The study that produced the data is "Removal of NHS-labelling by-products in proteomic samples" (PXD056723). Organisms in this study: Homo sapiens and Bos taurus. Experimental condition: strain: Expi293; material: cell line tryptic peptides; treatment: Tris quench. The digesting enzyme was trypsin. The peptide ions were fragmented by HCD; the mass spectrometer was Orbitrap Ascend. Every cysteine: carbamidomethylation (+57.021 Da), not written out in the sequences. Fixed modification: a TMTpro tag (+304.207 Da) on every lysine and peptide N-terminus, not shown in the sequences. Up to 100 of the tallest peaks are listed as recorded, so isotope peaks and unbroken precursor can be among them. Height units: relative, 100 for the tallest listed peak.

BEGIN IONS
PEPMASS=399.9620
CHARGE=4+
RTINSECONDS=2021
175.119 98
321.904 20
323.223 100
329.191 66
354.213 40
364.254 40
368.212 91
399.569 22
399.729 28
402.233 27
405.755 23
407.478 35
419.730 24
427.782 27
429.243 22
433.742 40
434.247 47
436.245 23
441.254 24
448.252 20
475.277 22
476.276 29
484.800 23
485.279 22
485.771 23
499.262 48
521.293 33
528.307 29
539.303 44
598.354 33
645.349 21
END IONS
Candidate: HGVHMMVATPGR
Estimated probability: 0.98
PTMs: only the fixed ones
Theoretical neutral mass: 1595.8349 Da
Precursor mass error: -10.0 ppm
Explained intensity: 33%
Bonds covered: 6 of 11
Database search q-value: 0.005
Measured neutral mass: 1595.819 Da
Order taken from the database: H1-V3, V7-T9, P10-G11
Peaks accounted for: y1 (175.12), b4++ (368.21), y3 (329.19), b6++ (499.26), b5++ (433.74), b3 (598.35)